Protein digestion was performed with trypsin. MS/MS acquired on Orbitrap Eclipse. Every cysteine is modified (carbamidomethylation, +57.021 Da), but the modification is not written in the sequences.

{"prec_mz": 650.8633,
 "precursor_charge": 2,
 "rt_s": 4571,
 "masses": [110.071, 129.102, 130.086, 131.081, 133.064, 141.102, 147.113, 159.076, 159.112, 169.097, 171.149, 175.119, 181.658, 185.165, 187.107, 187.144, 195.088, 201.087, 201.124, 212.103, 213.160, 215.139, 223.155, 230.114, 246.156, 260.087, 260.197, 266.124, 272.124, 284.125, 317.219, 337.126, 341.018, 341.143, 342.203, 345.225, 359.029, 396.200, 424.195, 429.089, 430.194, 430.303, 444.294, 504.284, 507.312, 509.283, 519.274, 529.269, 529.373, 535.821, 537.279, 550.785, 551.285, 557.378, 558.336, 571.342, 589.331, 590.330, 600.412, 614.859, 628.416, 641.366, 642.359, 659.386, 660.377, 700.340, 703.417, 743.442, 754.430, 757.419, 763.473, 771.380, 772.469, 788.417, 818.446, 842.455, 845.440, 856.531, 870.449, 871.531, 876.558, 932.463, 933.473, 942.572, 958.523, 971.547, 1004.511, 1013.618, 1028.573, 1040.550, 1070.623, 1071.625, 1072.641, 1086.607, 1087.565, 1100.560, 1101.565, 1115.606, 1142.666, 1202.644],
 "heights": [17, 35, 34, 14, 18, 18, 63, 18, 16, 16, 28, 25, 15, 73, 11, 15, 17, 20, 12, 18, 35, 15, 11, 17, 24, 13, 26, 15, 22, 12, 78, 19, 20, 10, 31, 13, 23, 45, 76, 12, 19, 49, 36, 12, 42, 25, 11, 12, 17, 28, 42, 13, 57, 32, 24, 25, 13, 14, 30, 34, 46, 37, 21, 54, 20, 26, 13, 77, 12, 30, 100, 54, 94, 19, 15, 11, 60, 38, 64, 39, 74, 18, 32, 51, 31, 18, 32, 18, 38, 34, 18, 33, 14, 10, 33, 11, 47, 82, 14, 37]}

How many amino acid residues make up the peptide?
The peptide has 13 residues.

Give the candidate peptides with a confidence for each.
* SAAEAVLTAQLAR [firm]

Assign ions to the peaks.
131.081: a2 | 159.076: b2 | 175.119: y1 | 212.103: b3-H2O | 230.114: b3 | 246.156: y2 | 341.143: b4-H2O | 430.194: b5 | 529.269: b6 | 558.336: y5 | 641.366: y6-H2O | 642.359: prec-NH3^2 | 659.386: y6 | 772.469: y7 | 871.531: y8 | 942.572: y9 | 1071.625: y10 | 1142.666: y11
Probable co-eluting peptide: ASAGHIYAVIGLK/2 at m/z 650.37, with 147.113: y1 | 260.197: y2 | 317.219: y3 | 424.195: b5 | 430.303: y4 | 529.373: y5 | 537.279: b6 | 600.412: y6 | 700.340: b7 | 763.473: y7 | 771.380: b8 | 870.449: b9 | 876.558: y8 | 1013.618: y9 | 1040.550: b11